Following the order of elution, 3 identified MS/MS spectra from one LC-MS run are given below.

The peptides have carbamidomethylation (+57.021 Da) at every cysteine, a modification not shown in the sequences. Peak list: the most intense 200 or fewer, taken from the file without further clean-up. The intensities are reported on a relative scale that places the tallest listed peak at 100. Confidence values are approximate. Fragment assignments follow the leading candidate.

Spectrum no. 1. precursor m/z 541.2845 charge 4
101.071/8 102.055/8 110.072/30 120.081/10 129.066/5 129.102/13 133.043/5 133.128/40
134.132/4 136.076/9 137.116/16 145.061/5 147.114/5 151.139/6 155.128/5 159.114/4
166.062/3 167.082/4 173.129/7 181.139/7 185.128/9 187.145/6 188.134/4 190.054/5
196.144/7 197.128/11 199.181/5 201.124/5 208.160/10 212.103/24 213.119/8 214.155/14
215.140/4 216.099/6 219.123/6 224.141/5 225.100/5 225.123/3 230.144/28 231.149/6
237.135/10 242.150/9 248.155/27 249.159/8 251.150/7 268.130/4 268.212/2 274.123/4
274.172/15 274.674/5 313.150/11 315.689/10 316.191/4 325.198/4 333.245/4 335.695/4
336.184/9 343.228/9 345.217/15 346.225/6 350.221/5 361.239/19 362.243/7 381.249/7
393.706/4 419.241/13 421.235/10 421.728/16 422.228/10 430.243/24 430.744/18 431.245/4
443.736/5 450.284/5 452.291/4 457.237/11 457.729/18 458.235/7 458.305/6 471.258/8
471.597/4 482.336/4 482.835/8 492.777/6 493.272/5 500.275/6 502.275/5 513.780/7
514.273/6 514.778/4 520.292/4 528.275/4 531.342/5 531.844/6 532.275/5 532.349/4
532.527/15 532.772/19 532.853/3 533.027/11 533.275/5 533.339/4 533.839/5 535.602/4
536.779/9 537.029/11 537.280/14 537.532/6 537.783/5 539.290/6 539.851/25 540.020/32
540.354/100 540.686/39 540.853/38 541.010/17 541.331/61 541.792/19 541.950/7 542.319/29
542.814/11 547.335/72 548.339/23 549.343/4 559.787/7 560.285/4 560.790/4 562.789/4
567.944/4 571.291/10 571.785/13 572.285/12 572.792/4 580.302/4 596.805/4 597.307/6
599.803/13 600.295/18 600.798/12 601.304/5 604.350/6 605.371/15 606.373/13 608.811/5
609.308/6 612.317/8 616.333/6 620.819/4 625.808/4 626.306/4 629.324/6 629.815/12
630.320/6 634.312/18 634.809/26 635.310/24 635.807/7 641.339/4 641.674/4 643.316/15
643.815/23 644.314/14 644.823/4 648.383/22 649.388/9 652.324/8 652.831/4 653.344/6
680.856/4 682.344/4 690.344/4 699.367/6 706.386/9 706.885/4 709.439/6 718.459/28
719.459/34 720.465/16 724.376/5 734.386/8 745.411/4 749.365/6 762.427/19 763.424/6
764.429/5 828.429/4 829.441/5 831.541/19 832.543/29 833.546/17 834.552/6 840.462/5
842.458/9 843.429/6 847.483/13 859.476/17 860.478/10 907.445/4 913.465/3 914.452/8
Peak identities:
147.11,y1
450.28,y3
547.34,y4
274.17,y4++
648.38,y5
762.43,y6
859.48,y7
430.24,y7++
502.28,y9++
559.79,y10++
242.15,b2
580.30,b11++
608.81,b12++
652.32,b13++
129.10,y1-H2O
315.69,y5-H2O++
842.46,y7-NH3
421.24,y7-H2O++
421.73,y7-NH3++
224.14,b2-H2O
225.12,b2-NH3
913.47,b9-H2O
914.45,b9-NH3
457.24,b9-H2O++
457.73,b9-NH3++
513.78,b10-H2O++
514.27,b10-NH3++
571.29,b11-H2O++
571.79,b11-NH3++
599.80,b12-H2O++
600.30,b12-NH3++
643.32,b13-H2O++
643.82,b13-NH3++
749.37,b15-NH3++
101.07,a1
214.16,a2
536.78,parent-H2O++++
537.03,parent-NH3++++
129.07,int GA
145.06,int SG
185.13,int AL
212.10,int PN
216.10,int NT
225.10,int HS
251.15,int LH
313.15,int PNT
110.07,immonium H
120.08,immonium F
274.67,y4++ 13C
316.19,y5-H2O++ 13C
422.23,y7-NH3++ 13C
430.74,y7++ 13C
431.25,y7++ 13C2
458.24,b9-NH3++ 13C
514.78,b10-NH3++ 13C
537.28,parent-NH3++++ 13C
537.53,parent-NH3++++ 13C2
537.78,parent-NH3++++ 13C3
548.34,y4 13C
549.34,y4 13C2
560.29,y10++ 13C
560.79,y10++ 13C2
572.29,b11-NH3++ 13C
572.79,b11-NH3++ 13C2
600.80,b12-NH3++ 13C
601.30,b12-NH3++ 13C2
609.31,b12++ 13C
644.31,b13-NH3++ 13C
649.39,y5 13C
652.83,b13++ 13C
763.42,y6 13C
764.43,y6 13C2
860.48,y7 13C
Leading candidate: QLLHSHSGALDGSPNTPFRK, 90%
Molecular formula: C94H148N30O29; Theoretical neutral mass: 2161.1028 Da; Precursor mass error: +2.8 ppm; Share of listed intensity explained: 37%; Protein: Transcription factor SOX-13 (SOX13, Q9UN79); Protein's organism: Homo sapiens; Residues the ladder does not order: Q1-L2, L3-L10, F18-R19

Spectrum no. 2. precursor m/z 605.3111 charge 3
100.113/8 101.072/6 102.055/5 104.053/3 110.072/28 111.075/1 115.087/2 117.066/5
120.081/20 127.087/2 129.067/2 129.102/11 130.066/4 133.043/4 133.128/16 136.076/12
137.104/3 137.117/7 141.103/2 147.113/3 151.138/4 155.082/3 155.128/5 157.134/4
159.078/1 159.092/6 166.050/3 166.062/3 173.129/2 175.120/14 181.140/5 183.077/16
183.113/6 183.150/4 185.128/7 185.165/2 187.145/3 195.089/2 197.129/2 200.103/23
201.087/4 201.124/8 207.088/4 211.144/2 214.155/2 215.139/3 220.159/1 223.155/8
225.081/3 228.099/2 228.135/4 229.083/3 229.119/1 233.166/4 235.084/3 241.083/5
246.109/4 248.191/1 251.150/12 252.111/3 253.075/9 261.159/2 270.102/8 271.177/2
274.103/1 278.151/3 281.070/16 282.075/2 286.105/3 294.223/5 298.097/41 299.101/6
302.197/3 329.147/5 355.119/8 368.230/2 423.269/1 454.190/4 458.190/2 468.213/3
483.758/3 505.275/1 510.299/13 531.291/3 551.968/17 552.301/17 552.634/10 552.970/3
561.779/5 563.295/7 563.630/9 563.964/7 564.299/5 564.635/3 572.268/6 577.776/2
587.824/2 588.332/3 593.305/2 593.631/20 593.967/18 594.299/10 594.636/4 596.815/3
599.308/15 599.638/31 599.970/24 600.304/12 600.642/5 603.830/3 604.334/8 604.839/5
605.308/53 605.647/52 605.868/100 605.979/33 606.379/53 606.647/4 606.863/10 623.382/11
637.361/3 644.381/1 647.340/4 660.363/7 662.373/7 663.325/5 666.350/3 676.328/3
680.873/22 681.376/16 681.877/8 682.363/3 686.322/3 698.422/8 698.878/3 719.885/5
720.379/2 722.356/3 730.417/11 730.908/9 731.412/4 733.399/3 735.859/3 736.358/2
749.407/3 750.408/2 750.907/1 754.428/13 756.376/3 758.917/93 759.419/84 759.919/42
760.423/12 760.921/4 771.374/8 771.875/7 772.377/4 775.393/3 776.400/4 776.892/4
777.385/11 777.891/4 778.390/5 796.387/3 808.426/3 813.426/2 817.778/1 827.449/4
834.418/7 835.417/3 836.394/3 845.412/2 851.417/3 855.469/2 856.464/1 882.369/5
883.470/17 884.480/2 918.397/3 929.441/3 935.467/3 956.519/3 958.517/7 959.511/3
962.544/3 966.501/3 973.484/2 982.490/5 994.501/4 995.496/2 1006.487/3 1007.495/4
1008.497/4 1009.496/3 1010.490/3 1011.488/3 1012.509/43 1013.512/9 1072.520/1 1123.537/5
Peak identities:
175.12,y1
662.37,y5
777.39,y6
834.42,y7
587.82,y10++
637.36,y11++
680.87,y12++
730.42,y13++
758.92,y14++
827.45,y15++
551.97,y15+++
298.10,b2
355.12,b3
454.19,b4
271.18,y2-NH3
973.48,y8-NH3
133.04,a1
270.10,a2
599.31,parent-H2O+++
599.64,parent-NH3+++
605.31,parent+++
110.07,immonium H
111.08,immonium H 13C
299.10,b2 13C
552.30,y15+++ 13C
552.63,y15+++ 13C2
552.97,y15+++ 13C3
599.97,parent-NH3+++ 13C
600.30,parent-NH3+++ 13C2
600.64,parent-NH3+++ 13C3
605.65,parent+++ 13C
605.98,parent+++ 13C2
681.38,y12++ 13C
681.88,y12++ 13C2
759.42,y14++ 13C
759.92,y14++ 13C2
760.42,y14++ 13C3
778.39,y6 13C
835.42,y7 13C
Leading candidate: CHGVSVALRGDCTILR, 99%
Molecular formula: C74H128N26O23S2; Theoretical neutral mass: 1812.9087 Da; Precursor mass error: +1.5 ppm; Share of listed intensity explained: 43%; Protein: Protein mono-ADP-ribosyltransferase PARP10 (PARP10, Q53GL7); Protein's organism: Homo sapiens; Residues the ladder does not order: A7-R9, C12-L15

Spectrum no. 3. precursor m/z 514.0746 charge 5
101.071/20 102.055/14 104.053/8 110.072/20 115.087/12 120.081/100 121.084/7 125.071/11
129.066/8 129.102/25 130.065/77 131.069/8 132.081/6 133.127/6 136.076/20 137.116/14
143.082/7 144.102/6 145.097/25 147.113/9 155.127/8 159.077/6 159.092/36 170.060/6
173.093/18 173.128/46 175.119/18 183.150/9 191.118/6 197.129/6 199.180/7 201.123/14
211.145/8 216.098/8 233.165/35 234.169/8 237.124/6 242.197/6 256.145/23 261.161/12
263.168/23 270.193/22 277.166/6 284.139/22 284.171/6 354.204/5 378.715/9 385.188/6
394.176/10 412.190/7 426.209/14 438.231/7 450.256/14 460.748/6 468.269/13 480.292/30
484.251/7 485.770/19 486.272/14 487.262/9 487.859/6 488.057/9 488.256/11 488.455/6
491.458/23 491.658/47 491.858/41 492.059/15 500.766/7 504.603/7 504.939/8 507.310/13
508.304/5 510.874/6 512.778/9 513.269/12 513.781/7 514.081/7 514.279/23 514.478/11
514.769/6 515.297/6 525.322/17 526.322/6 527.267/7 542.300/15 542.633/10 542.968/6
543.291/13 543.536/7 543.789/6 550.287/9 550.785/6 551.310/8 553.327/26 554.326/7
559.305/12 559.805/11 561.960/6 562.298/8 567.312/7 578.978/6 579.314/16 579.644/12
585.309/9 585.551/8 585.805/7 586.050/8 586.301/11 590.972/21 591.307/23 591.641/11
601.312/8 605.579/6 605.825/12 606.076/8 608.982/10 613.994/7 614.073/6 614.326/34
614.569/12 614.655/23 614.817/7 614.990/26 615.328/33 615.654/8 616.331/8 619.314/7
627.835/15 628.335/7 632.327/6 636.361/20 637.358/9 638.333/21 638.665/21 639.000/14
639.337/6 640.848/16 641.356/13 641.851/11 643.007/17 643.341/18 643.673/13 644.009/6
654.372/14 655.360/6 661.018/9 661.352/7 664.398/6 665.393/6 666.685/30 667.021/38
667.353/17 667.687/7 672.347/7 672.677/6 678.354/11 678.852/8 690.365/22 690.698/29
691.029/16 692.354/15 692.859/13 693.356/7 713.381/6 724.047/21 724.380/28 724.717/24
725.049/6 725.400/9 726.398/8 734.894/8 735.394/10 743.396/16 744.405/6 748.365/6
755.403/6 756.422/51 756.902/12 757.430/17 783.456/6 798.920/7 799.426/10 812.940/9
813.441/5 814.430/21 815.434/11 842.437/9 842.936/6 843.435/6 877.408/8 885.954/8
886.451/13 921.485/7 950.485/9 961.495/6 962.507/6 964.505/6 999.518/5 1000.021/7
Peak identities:
175.12,y1
468.27,y4
743.40,y6
814.43,y7
961.50,y8
678.35,y11++
798.92,y13++
842.44,y14++
561.96,y14+++
885.95,y15++
590.97,y15+++
921.49,y16++
638.33,y17+++
270.19,b2
553.33,b4
277.17,b4++
654.37,b5
725.40,b6
734.89,b13++
450.26,y4-H2O
636.36,b5-H2O
354.20,b6-H2O++
242.20,a2
385.19,int PWT
101.07,immonium Q
102.06,immonium E
110.07,immonium H
120.08,immonium F
159.09,immonium W
121.08,immonium F 13C
554.33,b4 13C
562.30,y14+++ 13C
591.31,y15+++ 13C
591.64,y15+++ 13C2
637.36,b5-H2O 13C
638.67,y17+++ 13C
639.00,y17+++ 13C2
639.34,y17+++ 13C3
678.85,y11++ 13C
726.40,b6 13C
735.39,b13++ 13C
744.41,y6 13C
799.43,y13++ 13C
815.43,y7 13C
842.94,y14++ 13C
843.44,y14++ 13C2
886.45,y15++ 13C
962.51,y8 13C
Leading candidate: RIPWTAASSQLKEHFAQFGHVR, 90%
Molecular formula: C117H176N36O30; Theoretical neutral mass: 2565.3353 Da; Precursor mass error: +0.5 ppm; Share of listed intensity explained: 26%; Residues the ladder does not order: R1-I2, P3-W4, Q10-L11, K12-E13, Q17-F18, G19-V21

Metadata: Derived from Homo sapiens. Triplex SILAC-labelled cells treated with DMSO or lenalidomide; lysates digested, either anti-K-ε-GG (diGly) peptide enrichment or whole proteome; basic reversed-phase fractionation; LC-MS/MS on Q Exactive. Sample details: extract: whole proteome; method: triplex SILAC (light/medium/heavy), basic reversed-phase fractionation, Q Exactive; silac mix: light DMSO, medium lenalidomide 1 uM, heavy lenalidomide 10 uM; fraction: 09. Protease for the digest: trypsin. Fragmentation type: HCD.